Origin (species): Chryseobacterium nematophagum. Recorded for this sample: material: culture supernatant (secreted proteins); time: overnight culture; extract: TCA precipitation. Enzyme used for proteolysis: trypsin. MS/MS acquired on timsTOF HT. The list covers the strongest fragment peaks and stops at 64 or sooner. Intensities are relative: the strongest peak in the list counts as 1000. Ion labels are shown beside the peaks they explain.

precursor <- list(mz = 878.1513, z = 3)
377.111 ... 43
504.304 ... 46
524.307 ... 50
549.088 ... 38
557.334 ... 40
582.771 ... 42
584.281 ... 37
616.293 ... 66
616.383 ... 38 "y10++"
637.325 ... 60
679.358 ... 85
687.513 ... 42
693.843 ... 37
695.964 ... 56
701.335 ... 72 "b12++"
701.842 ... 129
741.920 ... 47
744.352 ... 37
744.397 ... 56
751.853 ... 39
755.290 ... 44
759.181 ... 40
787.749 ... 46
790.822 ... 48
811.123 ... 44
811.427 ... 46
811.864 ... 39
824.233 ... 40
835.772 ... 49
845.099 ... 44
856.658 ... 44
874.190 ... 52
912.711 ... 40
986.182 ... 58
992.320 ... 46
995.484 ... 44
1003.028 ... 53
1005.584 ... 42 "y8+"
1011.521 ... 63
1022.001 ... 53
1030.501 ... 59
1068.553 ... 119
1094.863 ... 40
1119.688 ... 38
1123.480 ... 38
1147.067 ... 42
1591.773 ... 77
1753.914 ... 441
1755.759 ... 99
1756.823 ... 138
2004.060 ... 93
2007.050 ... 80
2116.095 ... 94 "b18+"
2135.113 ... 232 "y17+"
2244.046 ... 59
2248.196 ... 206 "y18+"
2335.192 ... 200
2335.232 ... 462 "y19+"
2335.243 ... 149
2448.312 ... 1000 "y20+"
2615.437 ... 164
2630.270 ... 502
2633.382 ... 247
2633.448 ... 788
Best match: AIISLENEEHQHILFDLIIKEK (0.90)
Molecular formula: C120H194N30O36
Calculated mass: 2631.4272 Da
Bonds covered: 7 of 21
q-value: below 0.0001
From protein: ParB/RepB/Spo0J family partition protein (D1632_14630, A0A3M7L7T8)
Residues: 197-218
Residues whose order the peaks leave open: A1-I2, E6-H12, F15-I18, I19-K22